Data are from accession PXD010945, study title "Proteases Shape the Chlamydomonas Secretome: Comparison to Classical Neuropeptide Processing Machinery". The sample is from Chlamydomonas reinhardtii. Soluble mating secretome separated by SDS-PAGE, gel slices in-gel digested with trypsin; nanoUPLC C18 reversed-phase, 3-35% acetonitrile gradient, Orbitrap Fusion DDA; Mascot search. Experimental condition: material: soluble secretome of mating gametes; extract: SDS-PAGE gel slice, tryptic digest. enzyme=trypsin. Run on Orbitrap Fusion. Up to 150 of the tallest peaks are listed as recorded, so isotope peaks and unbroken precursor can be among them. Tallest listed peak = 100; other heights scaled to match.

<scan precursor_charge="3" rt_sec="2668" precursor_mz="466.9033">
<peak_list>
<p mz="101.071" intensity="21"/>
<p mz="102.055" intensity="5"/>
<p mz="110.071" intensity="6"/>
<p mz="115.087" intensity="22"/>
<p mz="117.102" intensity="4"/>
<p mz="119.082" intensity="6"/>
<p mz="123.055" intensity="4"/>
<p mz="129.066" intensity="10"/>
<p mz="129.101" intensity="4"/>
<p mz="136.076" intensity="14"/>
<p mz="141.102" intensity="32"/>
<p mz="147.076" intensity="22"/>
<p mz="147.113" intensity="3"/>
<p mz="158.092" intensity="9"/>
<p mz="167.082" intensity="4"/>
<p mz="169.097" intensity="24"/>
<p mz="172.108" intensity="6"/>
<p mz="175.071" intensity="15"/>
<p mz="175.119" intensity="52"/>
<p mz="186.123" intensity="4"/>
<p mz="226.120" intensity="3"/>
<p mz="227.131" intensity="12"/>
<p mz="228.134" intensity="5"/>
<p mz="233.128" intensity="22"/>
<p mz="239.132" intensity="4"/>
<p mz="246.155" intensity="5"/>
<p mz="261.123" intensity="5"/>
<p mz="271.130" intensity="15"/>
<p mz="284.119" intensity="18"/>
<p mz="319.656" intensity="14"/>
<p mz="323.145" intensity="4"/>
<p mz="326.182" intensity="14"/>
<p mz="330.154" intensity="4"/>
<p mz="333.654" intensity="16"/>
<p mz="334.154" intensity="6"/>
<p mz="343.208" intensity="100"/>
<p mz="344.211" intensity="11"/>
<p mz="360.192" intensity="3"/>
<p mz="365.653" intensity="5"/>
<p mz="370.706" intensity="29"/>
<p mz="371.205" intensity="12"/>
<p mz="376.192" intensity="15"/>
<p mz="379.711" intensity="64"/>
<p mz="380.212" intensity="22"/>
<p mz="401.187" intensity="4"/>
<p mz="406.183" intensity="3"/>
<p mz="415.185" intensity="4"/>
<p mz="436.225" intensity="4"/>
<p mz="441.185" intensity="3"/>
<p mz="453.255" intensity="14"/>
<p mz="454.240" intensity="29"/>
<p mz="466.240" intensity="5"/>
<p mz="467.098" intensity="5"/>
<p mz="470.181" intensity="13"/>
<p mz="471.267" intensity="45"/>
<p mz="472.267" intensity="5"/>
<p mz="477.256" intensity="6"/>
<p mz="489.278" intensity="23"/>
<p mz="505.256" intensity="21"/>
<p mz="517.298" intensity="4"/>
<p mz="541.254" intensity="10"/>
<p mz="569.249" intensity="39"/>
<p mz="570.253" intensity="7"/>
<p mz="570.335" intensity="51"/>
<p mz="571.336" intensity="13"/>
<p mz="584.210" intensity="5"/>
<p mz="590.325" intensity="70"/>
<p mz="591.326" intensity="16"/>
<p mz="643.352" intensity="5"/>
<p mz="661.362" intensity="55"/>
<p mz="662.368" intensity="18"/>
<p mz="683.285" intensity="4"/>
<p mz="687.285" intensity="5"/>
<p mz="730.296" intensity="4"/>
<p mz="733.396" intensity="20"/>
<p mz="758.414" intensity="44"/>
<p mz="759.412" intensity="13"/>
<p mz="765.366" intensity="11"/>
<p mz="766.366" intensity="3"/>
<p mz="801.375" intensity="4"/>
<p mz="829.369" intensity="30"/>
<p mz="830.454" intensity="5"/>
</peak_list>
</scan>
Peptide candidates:
#1 GAGHM(ox)VPYVQPAR | very strong
Formula: C61H95N19O17S; Precursor mass error: +0.5 ppm; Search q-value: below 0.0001; Protein: Carboxypeptidase (CHLRE_09g414800v5, A0A2K3DFV8); Protein positions: 585-597; Precursor neutral mass: 1397.688 Da; Residues the ladder does not order: G1-A2, G3-H4
Peak labels: a2 101.071 | imm H 110.071 | b2 129.066 | imm Y 136.076 | int(PA-28) 141.102 | a3 158.092 | int(PA) 169.097 | y3^2+ 172.108 | y1 175.119 | int(QP) 226.120 | int(VQ) 228.134 | int(PY-28) 233.128 | y2 246.155 | int(PY) 261.123 | b4 323.145 | y3-17 326.182 | b7^2+ 333.654 | b7^2+ M+1 334.154 | y3 343.208 | y3 M+1 344.211 | int(VPY) 360.192 | b8-18^2+ 406.183 | b8^2+ 415.185 | y4-18 453.255 | y4-17 454.240 | b5 470.181 | y4 471.267 | y4 M+1 472.267 | a6 541.254 | b6 569.249 | b6 M+1 570.253 | y5 570.335 | y5 M+1 571.336 | y6 733.396 | b8-64 765.366 | b8-64 M+1 766.366 | b8 829.369 | y7 830.454